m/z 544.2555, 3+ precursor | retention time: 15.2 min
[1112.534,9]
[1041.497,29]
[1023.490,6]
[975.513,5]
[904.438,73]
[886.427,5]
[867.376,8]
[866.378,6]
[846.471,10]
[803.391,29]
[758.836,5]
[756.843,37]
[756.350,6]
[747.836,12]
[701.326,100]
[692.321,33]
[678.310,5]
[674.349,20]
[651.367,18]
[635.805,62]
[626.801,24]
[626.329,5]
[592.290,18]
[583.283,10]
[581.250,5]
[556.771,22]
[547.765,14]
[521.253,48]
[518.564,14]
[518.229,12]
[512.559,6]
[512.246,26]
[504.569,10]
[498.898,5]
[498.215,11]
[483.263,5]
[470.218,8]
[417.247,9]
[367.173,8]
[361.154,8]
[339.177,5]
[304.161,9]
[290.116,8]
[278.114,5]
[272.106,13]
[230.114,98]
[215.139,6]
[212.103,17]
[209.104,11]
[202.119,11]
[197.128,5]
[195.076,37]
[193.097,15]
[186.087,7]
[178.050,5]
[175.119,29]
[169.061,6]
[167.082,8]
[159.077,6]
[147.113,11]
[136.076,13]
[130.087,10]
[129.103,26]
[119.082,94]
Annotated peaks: 175.12 = y1 +R; 304.16 = y2 +E; 417.25 = y3 +I; 674.35 = y5 +EQ; 803.39 = y6 +E; 904.44 = y7 +T; 1041.50 = y8 +H; 521.25 = y8++; 1112.53 = y9 +A; 556.77 = y9++; 592.29 = y10++ +A; 635.81 = y11++ +S; 701.33 = y12++ +M; 230.11 = b2 +TQ; 361.15 = b3 +M; 886.43 = y7-H2O; 1023.49 = y8-H2O; 512.25 = y8-H2O++; 547.77 = y9-H2O++; 583.28 = y10-H2O++; 626.80 = y11-H2O++; 692.32 = y12-H2O++; 756.35 = y13-H2O++; 756.84 = y13-NH3++; 212.10 = b2-H2O; 202.12 = a2; 159.08 = int(SA); 209.10 = int(AH); 272.11 = int(MSA-H2O); 290.12 = int(MSA); 367.17 = int(SAAH)
Top candidate: TQMSAAHTEEQIER
Confidence: 99%
Mods: none | Elemental formula: C65H107N21O26S | Calculated monoisotopic mass: 1629.7417 Da | Error: +1.8 ppm | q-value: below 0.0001 | Protein: 2-amino-3-ketobutyrate coenzyme A ligase (kbl, A0A6L9JRC1)

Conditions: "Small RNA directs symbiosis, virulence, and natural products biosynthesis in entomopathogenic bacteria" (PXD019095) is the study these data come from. This one is from Photorhabdus laumondii. The protease here was trypsin. Measured on Q Exactive.